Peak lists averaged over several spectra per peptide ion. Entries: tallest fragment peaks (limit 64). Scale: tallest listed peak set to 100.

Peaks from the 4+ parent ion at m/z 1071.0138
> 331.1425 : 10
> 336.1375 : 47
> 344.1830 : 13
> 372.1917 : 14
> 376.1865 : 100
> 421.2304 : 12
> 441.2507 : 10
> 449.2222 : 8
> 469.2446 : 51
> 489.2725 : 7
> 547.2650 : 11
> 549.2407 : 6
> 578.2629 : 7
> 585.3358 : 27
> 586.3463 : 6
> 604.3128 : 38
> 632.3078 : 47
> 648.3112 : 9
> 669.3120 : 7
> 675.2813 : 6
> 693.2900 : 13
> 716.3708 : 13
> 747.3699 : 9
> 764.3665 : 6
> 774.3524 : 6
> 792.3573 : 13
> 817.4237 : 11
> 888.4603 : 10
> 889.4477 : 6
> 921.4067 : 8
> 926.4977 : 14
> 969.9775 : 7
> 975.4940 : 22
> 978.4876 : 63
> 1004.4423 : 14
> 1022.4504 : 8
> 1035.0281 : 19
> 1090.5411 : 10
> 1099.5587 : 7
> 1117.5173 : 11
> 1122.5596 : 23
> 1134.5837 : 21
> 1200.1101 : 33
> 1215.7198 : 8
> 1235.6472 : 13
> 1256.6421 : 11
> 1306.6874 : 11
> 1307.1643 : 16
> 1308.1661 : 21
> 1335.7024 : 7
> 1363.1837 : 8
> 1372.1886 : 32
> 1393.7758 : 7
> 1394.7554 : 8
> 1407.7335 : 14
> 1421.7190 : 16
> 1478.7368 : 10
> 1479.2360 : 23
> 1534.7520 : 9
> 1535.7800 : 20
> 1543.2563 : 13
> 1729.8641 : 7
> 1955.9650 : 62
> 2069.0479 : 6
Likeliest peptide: ADEM[+15.9949]LRM[+15.9949]GFIEDVETIMAQIPEGHQTALFSATMPEAIR (confidence 0.98)
PTMs: oxidation on M4 and oxidation on M7; Formula: C184H294N48O61S4; Protein match: ATP-dependent RNA helicase DeaD (deaD, P0A9P6); Protein's organism: Escherichia coli; Order not shown by the fragments: A1-I10, D12-E14, I16-M17, A18-Q19, P21-E22, G23-H24, P34-R38
Matched peaks:
331.1425  internal MAQ
344.1830  internal ETI
549.2407  internal PEGHQ
585.3358  y5
586.3463  y5 isotope
716.3708  y6
817.4237  y7
888.4603  y8
969.9775  y18-NH3 2+
975.4940  y9
978.4876  y18 2+
1035.0281  y19 2+
1090.5411  y20-NH3 2+
1122.5596  y10
1134.5837  y21 2+
1235.6472  y11
1256.6421  y23 2+
1306.6874  y12
1307.1643  y24 2+
1363.1837  y25-NH3 2+
1407.7335  y13
1478.7368  y27 2+
1479.2360  y27 2+ isotope
1534.7520  y28-NH3 2+
1535.7800  y14
1543.2563  y28 2+
1729.8641  y16
1955.9650  y18
2069.0479  y19

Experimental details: Sample: Escherichia coli. The experiment used HCD for fragmentation.